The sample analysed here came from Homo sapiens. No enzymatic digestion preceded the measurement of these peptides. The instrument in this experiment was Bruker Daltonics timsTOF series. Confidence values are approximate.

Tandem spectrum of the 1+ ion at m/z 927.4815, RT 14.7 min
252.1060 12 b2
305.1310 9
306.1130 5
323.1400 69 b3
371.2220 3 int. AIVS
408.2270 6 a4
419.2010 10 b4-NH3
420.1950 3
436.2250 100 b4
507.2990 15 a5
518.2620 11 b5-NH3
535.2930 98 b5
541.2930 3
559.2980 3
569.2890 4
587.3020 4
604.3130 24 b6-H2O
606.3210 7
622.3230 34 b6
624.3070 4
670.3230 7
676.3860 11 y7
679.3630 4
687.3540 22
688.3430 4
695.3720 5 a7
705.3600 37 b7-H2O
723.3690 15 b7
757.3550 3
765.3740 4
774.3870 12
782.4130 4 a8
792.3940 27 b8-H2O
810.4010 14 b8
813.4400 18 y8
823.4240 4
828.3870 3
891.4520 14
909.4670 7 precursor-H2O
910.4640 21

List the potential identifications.
NHAIVSTSV, very high